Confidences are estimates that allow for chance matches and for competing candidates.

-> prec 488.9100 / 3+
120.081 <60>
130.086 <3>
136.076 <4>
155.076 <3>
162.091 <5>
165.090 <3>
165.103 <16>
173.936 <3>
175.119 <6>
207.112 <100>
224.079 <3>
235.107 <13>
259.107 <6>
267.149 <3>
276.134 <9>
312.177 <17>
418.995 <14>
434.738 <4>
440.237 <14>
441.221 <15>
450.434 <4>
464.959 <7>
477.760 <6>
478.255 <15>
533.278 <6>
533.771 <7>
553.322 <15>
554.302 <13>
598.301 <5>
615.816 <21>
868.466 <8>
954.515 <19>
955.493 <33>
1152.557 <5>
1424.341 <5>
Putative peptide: SFFQSSN(+0.98)LIQHR
Match probability: 0.65
Other contenders: SFFQSSNLIQ(+0.98)HR (0.35)
Protein: Zinc finger protein 22 (ZNF22, P17026); Organism: Homo sapiens
What each peak is under the best match: [(175.119, "y1"), (312.177, "y2"), (440.237, "y3"), (553.322, "y4"), (868.466, "y7"), (434.738, "y7^2"), (955.493, "y8"), (478.255, "y8^2"), (615.816, "y10^2"), (235.107, "b2"), (533.278, "y9-H2O^2"), (533.771, "y9-NH3^2"), (207.112, "a2"), (276.134, "internal FQ"), (120.081, "immonium F")]

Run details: The sample analysed here came from Homo sapiens. Cleaved with trypsin. Fragmentation method: HCD.